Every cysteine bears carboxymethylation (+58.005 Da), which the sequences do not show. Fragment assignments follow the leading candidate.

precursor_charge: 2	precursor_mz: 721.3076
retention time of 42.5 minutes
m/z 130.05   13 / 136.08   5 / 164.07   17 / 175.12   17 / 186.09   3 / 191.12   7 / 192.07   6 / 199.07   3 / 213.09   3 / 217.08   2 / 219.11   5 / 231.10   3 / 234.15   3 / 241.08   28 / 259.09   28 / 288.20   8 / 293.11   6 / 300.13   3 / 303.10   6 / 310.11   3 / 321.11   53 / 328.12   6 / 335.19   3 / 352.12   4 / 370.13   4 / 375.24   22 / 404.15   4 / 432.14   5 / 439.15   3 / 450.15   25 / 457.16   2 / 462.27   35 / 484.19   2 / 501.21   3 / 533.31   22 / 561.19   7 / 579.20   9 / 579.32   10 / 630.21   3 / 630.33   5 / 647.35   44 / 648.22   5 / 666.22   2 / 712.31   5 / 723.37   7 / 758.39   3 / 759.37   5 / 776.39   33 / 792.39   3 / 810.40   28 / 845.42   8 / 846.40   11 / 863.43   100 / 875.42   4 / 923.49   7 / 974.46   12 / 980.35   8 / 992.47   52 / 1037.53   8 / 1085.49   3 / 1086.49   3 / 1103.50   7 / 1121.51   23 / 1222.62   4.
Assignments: 136.08 [imm(Y)], 164.07 [a1], 175.12 [y1], 186.09 [int NA], 192.07 [b1], 199.07 [int ES-H2O], 217.08 [int ES], 231.10 [int EE-CO], 241.08 [int EE-H2O], 259.09 [int EE], 288.20 [y2], 293.11 [a2], 303.10 [b2-H2O], 321.11 [b2], 375.24 [y3], 432.14 [b3-H2O], 450.15 [b3], 462.27 [y4], 533.31 [y5], 561.19 [b4-H2O], 579.20 [b4], 630.33 [y6-NH3], 647.35 [y6], 648.22 [b5-H2O], 666.22 [b5], 712.31 [prec-H2O(2+)], 758.39 [y7-H2O], 759.37 [y7-NH3], 776.39 [y7], 845.42 [y8-H2O], 846.40 [y8-NH3], 863.43 [y8], 974.46 [y9-H2O], 980.35 [b8], 992.47 [y9], 1103.50 [y10-H2O], 1121.51 [y10]
First choice: [Formyl]-YEEESENASSLR
Confidence: favoured
Measured neutral mass: 1440.601 Da

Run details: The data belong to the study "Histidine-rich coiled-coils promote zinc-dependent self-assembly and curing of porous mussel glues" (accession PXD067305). The sample material stems from Mytilus edulis. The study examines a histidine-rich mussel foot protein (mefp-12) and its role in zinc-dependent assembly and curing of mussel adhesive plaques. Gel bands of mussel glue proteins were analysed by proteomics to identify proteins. Enzyme used for proteolysis: trypsin. Instrument for these spectra: Orbitrap Fusion.